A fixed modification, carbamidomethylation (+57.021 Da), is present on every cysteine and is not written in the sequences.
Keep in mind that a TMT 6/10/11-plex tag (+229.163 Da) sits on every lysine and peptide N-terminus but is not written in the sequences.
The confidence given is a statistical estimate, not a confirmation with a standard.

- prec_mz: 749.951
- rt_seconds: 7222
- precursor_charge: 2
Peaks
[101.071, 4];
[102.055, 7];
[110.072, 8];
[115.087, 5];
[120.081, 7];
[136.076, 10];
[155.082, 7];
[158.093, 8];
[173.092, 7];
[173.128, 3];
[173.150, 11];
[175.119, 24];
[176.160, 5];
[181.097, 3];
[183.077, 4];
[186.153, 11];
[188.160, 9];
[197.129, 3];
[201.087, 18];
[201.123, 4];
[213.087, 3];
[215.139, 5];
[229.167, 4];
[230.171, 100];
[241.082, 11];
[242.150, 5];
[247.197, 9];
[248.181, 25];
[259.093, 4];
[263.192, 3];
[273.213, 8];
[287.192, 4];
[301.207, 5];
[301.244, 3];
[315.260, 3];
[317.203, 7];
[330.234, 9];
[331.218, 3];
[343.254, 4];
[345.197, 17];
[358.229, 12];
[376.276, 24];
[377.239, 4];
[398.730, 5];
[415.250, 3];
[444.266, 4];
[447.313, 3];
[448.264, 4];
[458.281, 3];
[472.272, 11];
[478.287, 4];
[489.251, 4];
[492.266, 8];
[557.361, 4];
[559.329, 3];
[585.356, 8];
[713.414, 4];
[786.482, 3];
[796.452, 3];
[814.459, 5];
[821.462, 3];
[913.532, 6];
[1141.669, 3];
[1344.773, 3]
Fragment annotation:
175.119,y1
786.482,y7
1141.669,y10
358.229,b1
472.272,b2
585.356,b3
713.414,b4
814.459,b5
913.532,b6
158.093,y1-NH3
796.452,b5-H2O
330.234,a1
557.361,a3
101.071,immonium Q
230.171,intact tag
Proposed sequence: QNLQTVIQVAR (0.99)
Molecular formula: C62[13C]4H116N19[15N]O19 | Backbone bonds with an ion: 7 of 10 | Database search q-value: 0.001

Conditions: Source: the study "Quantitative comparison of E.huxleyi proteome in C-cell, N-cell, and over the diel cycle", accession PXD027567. Taxonomy: Emiliania huxleyi. Proteolysis was carried out with trypsin. How were the spectra acquired? On Q Exactive HF, using HCD.